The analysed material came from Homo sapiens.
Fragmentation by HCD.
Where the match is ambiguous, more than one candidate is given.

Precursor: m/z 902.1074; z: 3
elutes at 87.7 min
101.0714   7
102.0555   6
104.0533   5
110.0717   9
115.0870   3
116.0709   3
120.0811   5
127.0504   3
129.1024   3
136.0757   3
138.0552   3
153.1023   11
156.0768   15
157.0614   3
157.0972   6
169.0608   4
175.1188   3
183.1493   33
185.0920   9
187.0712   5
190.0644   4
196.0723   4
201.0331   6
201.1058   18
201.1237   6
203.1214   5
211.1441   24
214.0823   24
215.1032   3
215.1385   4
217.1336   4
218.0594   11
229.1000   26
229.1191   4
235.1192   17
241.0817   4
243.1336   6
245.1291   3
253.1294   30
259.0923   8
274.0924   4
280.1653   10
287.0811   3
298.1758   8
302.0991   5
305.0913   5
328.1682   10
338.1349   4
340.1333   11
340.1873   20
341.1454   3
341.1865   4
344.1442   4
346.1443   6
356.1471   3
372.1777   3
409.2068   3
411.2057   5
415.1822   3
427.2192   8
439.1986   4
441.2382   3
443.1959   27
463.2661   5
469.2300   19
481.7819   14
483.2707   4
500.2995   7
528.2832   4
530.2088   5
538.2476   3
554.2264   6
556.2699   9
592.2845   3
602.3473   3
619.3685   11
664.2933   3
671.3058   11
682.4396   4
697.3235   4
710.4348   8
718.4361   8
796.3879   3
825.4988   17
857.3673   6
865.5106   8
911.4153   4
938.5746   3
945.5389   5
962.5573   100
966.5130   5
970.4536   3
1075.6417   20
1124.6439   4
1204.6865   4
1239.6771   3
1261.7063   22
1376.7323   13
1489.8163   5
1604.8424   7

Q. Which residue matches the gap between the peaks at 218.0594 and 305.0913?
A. Peak-to-peak difference 87.0319; matches serine (S), residue mass 87.0320.

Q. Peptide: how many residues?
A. Length: 24 residues.

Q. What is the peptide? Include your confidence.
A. {"GC[+57.0215]SPLEEPMVDLDGELPFVRPLPH": "near certain, 99%"}

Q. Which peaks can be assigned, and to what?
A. 102.0555 [E immonium], 104.0533 [M immonium], 110.0717 [H immonium], 120.0811 [F immonium], 156.0768 [y1], 190.0644 [a2], 218.0594 [b2], 235.1192 [y2-H2O], 253.1294 [y2], 280.1653 [internal SPL-H2O], 287.0811 [b3-H2O], 298.1758 [internal SPL], 302.0991 [internal DGE], 305.0913 [b3], 328.1682 [internal PMV], 338.1349 [internal EEP-H2O], 340.1873 [internal PLE], 344.1442 [internal DLD], 346.1443 [internal MVD], 356.1471 [internal EEP], 372.1777 [internal LEE], 415.1822 [internal LDGE], 427.2192 [internal SPLE], 443.1959 [internal PMVD], 463.2661 [y4], 469.2300 [internal PLEE], 481.7819 [y8++], 500.2995 [internal PFVR], 602.3473 [y5-NH3], 619.3685 [y5], 671.3058 [internal PMVDLD], 697.3235 [internal PLEEPM], 710.4348 [internal PFVRPL], 718.4361 [y6], 865.5106 [y7], 945.5389 [y8-NH3], 962.5573 [y8], 966.5130 [y17++], 1075.6417 [y9], 1204.6865 [y10], 1261.7063 [y11], 1376.7323 [y12], 1489.8163 [y13], 1604.8424 [y14]

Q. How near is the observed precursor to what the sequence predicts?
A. Calculated m/z: 902.1085; error: -1.2 ppm.

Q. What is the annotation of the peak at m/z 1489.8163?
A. The identity of the m/z 1489.8163 peak is y13: the last 13 residues (LDGELPFVRPLPH), charge 1+.

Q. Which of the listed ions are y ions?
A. y1, y2, y4, y5, y6, y7, y8, y9, y10, y11, y12, y13, y14 and y17.